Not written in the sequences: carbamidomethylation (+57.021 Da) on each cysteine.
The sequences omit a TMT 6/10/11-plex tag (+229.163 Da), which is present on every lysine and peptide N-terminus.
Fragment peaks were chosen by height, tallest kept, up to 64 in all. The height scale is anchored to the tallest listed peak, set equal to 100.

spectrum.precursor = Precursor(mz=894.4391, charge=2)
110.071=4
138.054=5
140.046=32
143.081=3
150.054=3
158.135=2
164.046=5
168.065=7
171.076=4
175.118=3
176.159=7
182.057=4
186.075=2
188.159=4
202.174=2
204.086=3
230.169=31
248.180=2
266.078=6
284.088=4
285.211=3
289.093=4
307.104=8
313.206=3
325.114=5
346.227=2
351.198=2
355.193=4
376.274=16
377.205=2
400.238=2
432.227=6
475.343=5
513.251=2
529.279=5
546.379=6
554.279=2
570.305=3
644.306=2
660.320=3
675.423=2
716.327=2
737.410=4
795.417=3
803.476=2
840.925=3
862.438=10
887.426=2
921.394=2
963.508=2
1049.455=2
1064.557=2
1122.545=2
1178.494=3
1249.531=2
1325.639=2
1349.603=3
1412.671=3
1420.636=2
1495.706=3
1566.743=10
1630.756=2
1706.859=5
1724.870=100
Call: M(ox)SEMTCQEAVK
Match confidence: 0.90
Modifications: oxidation on M1 | Calculated mass: 1786.8669 Da | Explained intensity: 24% | Backbone bonds with an ion: 8 of 10 | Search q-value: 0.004 | Protein match: Proteasome subunit alpha type (NEMVEDRAFT_v1g235516, A7SIA2) | Position in protein: 181-191 | Species: Nematostella vectensis | Neutral mass: 1786.864 Da | Order not shown by the fragments: S2-M4
Matched peaks:
376.274  y1 +K
475.343  y2 +V
546.379  y3 +A
675.423  y4 +E
803.476  y5 +Q
963.508  y6 +C
1064.557  y7 +T
377.205  b1 +M(ox)
400.238  b2-64
529.279  b3-64
660.320  b4-64
921.394  b6-64
1049.455  b7-64
1178.494  b8-64
1249.531  b9-64
862.438  precursor-64^2
230.169  intact tag

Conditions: Sample origin: Nematostella vectensis. Conditions of this sample: material: decellularized mesoglea (extracellular matrix). The proteins were cleaved with trypsin. The instrument was Q Exactive.